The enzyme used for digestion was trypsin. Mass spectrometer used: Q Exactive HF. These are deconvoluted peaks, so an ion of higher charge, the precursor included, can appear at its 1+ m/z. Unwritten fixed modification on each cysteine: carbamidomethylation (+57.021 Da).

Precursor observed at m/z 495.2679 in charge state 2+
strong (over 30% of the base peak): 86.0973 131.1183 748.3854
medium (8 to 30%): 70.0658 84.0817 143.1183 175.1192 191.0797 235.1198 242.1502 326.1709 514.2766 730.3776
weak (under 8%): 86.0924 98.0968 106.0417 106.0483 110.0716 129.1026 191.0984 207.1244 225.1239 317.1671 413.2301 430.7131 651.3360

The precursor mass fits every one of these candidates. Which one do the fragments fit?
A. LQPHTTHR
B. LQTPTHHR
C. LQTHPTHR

Candidate A: LQPHTTHR.

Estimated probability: 99%
Matched peaks:
imm(P)	70.0658
imm(L/I)	86.0973
imm(H)	110.0716
y1	175.1192
int. PH-28	207.1244
b2-17	225.1239
int. PH	235.1198
b2	242.1502
y5-18^2	317.1671
y5^2	326.1709
y3	413.2301
y4	514.2766
y5	651.3360
y6-18	730.3776
y6	748.3854